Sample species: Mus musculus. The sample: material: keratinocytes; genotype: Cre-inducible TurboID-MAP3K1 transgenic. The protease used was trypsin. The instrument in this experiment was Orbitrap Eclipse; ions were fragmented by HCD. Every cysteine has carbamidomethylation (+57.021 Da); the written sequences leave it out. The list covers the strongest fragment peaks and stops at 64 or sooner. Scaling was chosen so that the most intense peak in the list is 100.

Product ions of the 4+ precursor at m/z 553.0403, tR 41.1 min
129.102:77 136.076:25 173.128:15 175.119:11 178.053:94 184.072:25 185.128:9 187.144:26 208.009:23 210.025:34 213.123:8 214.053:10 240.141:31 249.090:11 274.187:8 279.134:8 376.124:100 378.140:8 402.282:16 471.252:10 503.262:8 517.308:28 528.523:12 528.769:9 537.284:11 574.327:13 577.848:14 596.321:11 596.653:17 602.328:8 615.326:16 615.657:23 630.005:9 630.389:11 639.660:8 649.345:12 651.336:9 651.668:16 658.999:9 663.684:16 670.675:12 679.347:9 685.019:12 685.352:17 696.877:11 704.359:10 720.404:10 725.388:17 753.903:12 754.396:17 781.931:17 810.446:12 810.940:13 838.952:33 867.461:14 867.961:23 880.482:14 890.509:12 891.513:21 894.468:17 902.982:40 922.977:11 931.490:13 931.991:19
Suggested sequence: [+43.0058]-LTM[+15.9949]QNLNDRLASYLDKVR
Confidence: likely
Not ruled out: [+43.0058]-ITM[+15.9949]QNLNDRLASYLDKVR (unlikely)
Leucine and isoleucine cannot be told apart here.
Observed mass: 2208.132 Da
Ion assignments (first sequence): a1 = 129.102; immonium Y = 136.076; y1 = 175.119; y2 = 274.187; y3 = 402.282; y4 = 517.308; y15 3+ = 602.328; y5 = 630.389; y16 3+ = 651.336; y16 3+ isotope = 651.668; y17 3+ = 685.019; y17 3+ isotope = 685.352; y12 2+ = 725.388; y13 2+ = 781.931; y14 2+ = 838.952; y7 = 880.482; y15-NH3 2+ = 894.468; y15 2+ = 902.982